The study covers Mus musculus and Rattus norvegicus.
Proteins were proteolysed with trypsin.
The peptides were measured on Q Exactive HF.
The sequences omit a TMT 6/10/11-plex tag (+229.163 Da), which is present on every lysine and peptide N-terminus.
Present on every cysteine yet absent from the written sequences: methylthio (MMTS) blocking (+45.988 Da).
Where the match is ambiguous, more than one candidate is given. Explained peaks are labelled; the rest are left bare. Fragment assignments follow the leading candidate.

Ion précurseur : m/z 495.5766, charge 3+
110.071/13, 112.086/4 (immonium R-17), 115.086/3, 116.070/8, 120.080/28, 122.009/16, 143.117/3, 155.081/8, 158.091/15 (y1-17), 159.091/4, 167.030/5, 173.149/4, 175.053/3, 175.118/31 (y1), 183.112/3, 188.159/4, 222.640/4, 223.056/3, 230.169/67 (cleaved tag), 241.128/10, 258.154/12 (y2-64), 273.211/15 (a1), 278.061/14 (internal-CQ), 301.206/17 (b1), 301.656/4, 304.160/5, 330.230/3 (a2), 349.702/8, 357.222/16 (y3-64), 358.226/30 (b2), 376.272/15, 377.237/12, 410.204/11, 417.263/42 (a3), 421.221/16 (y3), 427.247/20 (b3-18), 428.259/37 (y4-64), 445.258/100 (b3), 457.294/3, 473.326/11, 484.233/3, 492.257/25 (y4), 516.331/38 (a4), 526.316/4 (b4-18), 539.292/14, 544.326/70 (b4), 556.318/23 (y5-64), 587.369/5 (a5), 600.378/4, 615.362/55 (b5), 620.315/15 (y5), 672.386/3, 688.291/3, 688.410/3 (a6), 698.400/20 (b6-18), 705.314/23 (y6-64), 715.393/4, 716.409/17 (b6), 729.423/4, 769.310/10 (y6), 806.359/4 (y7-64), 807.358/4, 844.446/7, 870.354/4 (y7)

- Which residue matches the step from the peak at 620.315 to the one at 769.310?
  Here the gap is 148.995, a match for cysteine (C) with methylthio (MMTS) blocking with its residue mass of 148.997.

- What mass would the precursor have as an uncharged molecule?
  It is 1483.708 Da, since (m/z − 1.00728) × 3 gives that value.

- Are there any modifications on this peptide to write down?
  Yes, report oxidation on M11.

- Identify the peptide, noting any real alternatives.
  AGSVATCQAVM(ox)R
Estimated confidence: almost certain, 99%

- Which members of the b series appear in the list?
  b1, b2, b3, b4, b5 and b6.

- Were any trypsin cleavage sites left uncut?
  No.

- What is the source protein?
  Pre-mRNA-processing factor 6 (Prpf6, Q91YR7, Mus musculus), residues 516 to 527; number of other genes with the same peptide: 2.